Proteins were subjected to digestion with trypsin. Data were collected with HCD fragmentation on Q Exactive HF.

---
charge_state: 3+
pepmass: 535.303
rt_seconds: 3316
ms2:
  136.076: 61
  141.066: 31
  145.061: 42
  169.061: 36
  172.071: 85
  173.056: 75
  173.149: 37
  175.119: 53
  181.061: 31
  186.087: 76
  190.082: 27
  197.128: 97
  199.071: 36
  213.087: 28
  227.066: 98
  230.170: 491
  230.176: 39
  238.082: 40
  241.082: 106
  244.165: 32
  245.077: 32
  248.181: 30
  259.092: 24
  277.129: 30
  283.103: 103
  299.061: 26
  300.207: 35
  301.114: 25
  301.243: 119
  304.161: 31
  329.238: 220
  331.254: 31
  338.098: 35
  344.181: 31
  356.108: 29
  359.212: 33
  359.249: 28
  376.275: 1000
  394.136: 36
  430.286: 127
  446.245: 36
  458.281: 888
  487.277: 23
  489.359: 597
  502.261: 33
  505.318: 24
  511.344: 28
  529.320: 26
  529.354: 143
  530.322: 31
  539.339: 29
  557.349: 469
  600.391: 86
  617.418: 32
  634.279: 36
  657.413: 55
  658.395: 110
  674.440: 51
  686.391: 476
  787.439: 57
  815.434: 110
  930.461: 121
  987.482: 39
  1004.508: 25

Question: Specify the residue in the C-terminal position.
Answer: Lysine, i.e. K.

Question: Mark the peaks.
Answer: 376.28 (y1), 489.36 (y2), 617.42 (y3), 674.44 (y4), 329.24 (b1), 458.28 (b2), 557.35 (b3), 686.39 (b4), 815.43 (b5), 930.46 (b6), 987.48 (b7), 359.25 (y1-NH3), 600.39 (y3-NH3), 657.41 (y4-NH3), 539.34 (b3-H2O), 301.24 (a1), 430.29 (a2), 529.35 (a3), 658.40 (a4), 787.44 (a5), 145.06 (int(DG-CO)), 173.06 (int(DG)), 186.09 (int(GQ)), 227.07 (int(ED-H2O)), 241.08 (int(EE-H2O)), 245.08 (int(ED)), 259.09 (int(EE)), 301.11 (int(DGQ)), 230.17 (cleaved tag)

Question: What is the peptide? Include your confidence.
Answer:
1) [TMT6plex]-VEVEEDGQLK[TMT6plex] (0.99)

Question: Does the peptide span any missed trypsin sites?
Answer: None present.

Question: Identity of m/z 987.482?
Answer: Assignment for m/z 987.482: b7, i.e. the first 7 residues (VEVEEDG), charge 1+.

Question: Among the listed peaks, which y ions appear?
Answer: y1, y2, y3 and y4.